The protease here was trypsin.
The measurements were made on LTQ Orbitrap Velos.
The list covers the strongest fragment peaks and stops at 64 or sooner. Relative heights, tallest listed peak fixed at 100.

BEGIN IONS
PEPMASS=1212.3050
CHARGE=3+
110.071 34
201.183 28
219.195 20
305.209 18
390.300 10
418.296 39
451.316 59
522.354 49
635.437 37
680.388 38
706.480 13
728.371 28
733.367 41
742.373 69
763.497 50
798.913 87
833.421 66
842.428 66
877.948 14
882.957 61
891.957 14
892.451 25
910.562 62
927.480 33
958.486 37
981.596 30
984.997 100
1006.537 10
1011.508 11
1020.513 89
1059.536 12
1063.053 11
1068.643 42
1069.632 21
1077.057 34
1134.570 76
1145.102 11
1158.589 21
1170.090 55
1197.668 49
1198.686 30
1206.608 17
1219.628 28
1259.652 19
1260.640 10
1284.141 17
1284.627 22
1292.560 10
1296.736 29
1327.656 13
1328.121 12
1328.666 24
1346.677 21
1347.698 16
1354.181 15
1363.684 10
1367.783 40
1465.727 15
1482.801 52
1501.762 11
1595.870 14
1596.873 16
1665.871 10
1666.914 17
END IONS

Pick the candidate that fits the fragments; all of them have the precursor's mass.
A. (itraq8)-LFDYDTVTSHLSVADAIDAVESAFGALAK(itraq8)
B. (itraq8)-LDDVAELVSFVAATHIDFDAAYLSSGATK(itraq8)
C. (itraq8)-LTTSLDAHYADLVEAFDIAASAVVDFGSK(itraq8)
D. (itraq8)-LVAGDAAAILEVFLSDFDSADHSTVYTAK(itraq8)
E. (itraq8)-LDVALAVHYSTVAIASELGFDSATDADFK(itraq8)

A; (itraq8)-LFDYDTVTSHLSVADAIDAVESAFGALAK(itraq8).

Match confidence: 0.99
Peak labels: immonium H 110.071, a1 390.300, b1 418.296, y1 451.316, y2 522.354, y3 635.437, b3 680.388, y4 706.480, b10-18(2+) 733.367, b10(2+) 742.373, y5 763.497, b11(2+) 798.913, b12-18(2+) 833.421, b12(2+) 842.428, b13-18(2+) 882.957, b13(2+) 891.957, b13(2+) M+1 892.451, y6 910.562, b14(2+) 927.480, b5 958.486, y7 981.596, b15(2+) 984.997, b16-18(2+) 1011.508, b16(2+) 1020.513, b6 1059.536, y8 1068.643, b17(2+) 1077.057, b18(2+) 1134.570, y20(2+) 1145.102, b7 1158.589, b19(2+) 1170.090, y9 1197.668, b20(2+) 1219.628, b8 1259.652, b21(2+) 1284.141, y10 1296.736, b22(2+) 1327.656, b9-18 1328.666, b9 1346.677, b23-18(2+) 1354.181, y11 1367.783, b10-18 1465.727, y12 1482.801, y13 1595.870, y13 M+1 1596.873, b12-18 1665.871, y14 1666.914